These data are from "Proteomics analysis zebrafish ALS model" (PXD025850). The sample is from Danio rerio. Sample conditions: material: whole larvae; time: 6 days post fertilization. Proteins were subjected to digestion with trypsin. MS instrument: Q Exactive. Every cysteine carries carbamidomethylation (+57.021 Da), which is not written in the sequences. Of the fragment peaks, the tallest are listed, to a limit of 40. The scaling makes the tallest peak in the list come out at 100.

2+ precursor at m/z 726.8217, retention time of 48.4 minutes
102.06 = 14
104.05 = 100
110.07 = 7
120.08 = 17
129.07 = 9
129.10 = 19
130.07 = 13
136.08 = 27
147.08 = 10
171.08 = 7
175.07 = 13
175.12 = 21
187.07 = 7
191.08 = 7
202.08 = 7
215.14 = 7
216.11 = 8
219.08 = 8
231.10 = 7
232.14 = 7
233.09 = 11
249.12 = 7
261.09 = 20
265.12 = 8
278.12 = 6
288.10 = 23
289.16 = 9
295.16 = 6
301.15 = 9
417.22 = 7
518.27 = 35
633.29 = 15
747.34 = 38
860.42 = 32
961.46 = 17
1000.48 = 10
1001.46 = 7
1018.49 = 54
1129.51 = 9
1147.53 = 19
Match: SSMEGTLNDTQNR
P(correct): 0.99
Chemical formula: C55H93N19O25S
Share of listed intensity explained: 75%
Bonds covered: 11 of 12
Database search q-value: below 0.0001
Protein's organism: Danio rerio
Stretches of unproven order: none
Fragment assignments:
m/z 175.12: y1
m/z 289.16: y2
m/z 417.22: y3
m/z 518.27: y4
m/z 633.29: y5
m/z 747.34: y6
m/z 860.42: y7
m/z 961.46: y8
m/z 1018.49: y9
m/z 1147.53: y10
m/z 175.07: b2
m/z 1000.48: y9-H2O
m/z 1001.46: y9-NH3
m/z 288.10: b3-H2O
m/z 147.08: a2
m/z 278.12: a3
m/z 187.07: int. EG
m/z 191.08: int. SM-CO
m/z 215.14: int. TL
m/z 219.08: int. SM
m/z 233.09: int. ME-CO
m/z 261.09: int. ME
m/z 102.06: Imm-E
m/z 104.05: Imm-M